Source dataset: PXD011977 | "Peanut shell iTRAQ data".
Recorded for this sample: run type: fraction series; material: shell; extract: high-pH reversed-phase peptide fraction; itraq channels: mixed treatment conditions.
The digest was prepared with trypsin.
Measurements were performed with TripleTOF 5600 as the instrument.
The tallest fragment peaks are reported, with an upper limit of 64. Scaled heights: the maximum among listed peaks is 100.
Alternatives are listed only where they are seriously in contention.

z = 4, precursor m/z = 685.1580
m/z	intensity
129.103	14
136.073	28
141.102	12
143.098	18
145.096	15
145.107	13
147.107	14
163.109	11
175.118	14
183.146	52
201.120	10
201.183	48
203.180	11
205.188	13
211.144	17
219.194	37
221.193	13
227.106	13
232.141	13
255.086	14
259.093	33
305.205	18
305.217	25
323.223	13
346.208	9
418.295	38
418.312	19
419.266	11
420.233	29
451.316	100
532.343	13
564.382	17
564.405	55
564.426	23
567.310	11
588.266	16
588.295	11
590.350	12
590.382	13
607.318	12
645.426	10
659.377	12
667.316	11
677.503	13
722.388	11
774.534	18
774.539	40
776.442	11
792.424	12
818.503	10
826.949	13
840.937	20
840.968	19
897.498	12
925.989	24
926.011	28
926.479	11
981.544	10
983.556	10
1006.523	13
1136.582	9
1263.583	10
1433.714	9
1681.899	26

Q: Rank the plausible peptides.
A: [+304.2054]-ITAIDIDRDAYEIGLPIIK[+304.2054] (confidence 0.99)

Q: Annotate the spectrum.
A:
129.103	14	unassigned
136.073	28	imm(Y)
141.102	12	unassigned
143.098	18	unassigned
145.096	15	unassigned
145.107	13	unassigned
147.107	14	unassigned
163.109	11	unassigned
175.118	14	unassigned
183.146	52	unassigned
201.120	10	unassigned
201.183	48	unassigned
203.180	11	unassigned
205.188	13	unassigned
211.144	17	unassigned
219.194	37	unassigned
221.193	13	unassigned
227.106	13	unassigned
232.141	13	unassigned
255.086	14	unassigned
259.093	33	unassigned
305.205	18	unassigned
305.217	25	unassigned
323.223	13	unassigned
346.208	9	unassigned
418.295	38	b1
418.312	19	unassigned
419.266	11	unassigned
420.233	29	unassigned
451.316	100	y1
532.343	13	unassigned
564.382	17	unassigned
564.405	55	y2
564.426	23	unassigned
567.310	11	unassigned
588.266	16	unassigned
588.295	11	unassigned
590.350	12	unassigned
590.382	13	b3
607.318	12	unassigned
645.426	10	unassigned
659.377	12	b9²⁺
667.316	11	unassigned
677.503	13	unassigned
722.388	11	unassigned
774.534	18	unassigned
774.539	40	y4
776.442	11	unassigned
792.424	12	unassigned
818.503	10	b5
826.949	13	unassigned
840.937	20	b12²⁺
840.968	19	unassigned
897.498	12	b13²⁺
925.989	24	b14²⁺
926.011	28	unassigned
926.479	11	unassigned
981.544	10	unassigned
983.556	10	unassigned
1006.523	13	unassigned
1136.582	9	unassigned
1263.583	10	unassigned
1433.714	9	unassigned
1681.899	26	unassigned

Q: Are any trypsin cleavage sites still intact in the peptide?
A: 1, on the C-terminal side of R8.

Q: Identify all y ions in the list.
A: y1, y2 and y4.

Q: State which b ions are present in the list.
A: b1, b3, b5, b9, b12, b13 and b14.

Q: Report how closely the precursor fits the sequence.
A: theoretical_mz=685.1544; error=+5.2 ppm.